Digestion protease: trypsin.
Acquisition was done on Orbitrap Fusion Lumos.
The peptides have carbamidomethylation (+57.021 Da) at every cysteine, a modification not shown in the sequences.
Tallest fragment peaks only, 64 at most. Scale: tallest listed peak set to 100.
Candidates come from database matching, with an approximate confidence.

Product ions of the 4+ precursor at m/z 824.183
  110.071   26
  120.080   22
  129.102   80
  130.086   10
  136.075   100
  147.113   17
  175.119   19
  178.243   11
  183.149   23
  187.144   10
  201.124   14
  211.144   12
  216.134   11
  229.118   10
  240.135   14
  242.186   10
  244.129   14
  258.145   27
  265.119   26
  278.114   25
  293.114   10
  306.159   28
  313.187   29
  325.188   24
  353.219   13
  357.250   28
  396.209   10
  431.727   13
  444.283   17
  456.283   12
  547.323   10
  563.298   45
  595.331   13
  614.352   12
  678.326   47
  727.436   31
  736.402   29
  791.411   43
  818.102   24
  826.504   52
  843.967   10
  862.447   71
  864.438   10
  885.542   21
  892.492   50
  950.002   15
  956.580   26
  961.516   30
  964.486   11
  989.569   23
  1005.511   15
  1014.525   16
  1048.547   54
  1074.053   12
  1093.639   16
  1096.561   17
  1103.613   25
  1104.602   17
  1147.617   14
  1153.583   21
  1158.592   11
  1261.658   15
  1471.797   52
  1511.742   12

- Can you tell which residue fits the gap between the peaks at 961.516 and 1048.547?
  Observed 87.031, residue mass 87.032, matched to serine (S).

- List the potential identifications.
  VGTIKDIVYNYEDPSKPINVSVAIDKEMR (prob. 99%)

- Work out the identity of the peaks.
  175.119 = y1, 306.159 = y2, 563.298 = y4, 678.326 = y5, 791.411 = y6, 396.209 = y6^2, 862.447 = y7, 431.727 = y7^2, 961.516 = y8, 1048.547 = y9, 1147.617 = y10, 1261.658 = y11, 1471.797 = y13, 736.402 = y13^2, 843.967 = y15^2, 892.492 = y16^2, 595.331 = y16^3, 950.002 = y17^2, 1014.525 = y18^2, 258.145 = b3, 614.352 = b6, 727.436 = b7, 826.504 = b8, 989.569 = b9, 1103.613 = b10, 1074.053 = b19^2, 240.135 = b3-H2O, 353.219 = b4-H2O, 1158.592 = b21-NH3^2, 129.102 = a2, 183.149 = int PI-CO, 201.124 = int DI-CO, 211.144 = int PI, 216.134 = int SK, 229.118 = int DI, 242.186 = int IK, 244.129 = int KD, 278.114 = int YN, 313.187 = int PSK, 325.188 = int PIN, 456.283 = int KDIV, 136.075 = immonium Y
Likely co-fragmented peptide: EYGEDKVIAVCIHASALAVSPLK/3 at m/z 824.10, with 147.113 = y1, 293.114 = b2, 357.250 = y3, 444.283 = y4, 885.542 = y9, 956.580 = y10, 1093.639 = y11